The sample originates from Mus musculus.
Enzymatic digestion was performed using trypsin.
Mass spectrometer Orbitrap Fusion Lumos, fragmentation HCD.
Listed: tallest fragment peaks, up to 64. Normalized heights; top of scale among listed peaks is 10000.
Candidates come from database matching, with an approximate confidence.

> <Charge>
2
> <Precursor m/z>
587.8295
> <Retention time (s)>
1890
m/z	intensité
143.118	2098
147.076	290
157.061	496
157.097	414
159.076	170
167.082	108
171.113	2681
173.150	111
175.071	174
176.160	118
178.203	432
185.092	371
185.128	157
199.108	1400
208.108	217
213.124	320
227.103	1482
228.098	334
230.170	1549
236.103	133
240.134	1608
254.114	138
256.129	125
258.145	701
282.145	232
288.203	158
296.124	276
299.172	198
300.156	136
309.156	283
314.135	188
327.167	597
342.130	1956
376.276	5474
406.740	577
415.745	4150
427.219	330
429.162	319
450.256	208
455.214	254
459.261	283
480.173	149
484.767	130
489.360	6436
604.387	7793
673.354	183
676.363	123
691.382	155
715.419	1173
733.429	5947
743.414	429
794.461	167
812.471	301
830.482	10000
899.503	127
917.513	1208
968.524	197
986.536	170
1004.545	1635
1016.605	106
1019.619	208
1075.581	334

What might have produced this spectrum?
VASSPEDLK[+229.1629]
ID confidence: confident

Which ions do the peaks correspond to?
a2 = 143.118, internal SS-CO = 147.076, internal SS-H2O = 157.061, internal SP-CO = 157.097, internal AS = 159.076, internal SP-H2O = 167.082, b2 = 171.113, internal SS = 175.071, internal SP = 185.092, internal PE-CO = 199.108, internal PE = 227.103, whole tag = 230.170, b3-H2O = 240.134, b3 = 258.145, internal SPE-H2O = 296.124, internal SPE = 314.135, b4-H2O = 327.167, internal PED = 342.130, y1 = 376.276, y5-H2O^2+ = 406.740, y5^2+ = 415.745, internal SPED = 429.162, y6-H2O^2+ = 450.256, internal PEDL = 455.214, y6^2+ = 459.261, y2 = 489.360, y3 = 604.387, y4-H2O = 715.419, y4 = 733.429, y5-H2O = 812.471, y5 = 830.482, y6-H2O = 899.503, y6 = 917.513, y7-H2O = 986.536, y7 = 1004.545, y8 = 1075.581

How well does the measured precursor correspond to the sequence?
Calculation gives m/z 587.8295, hence an error of 0.0 ppm.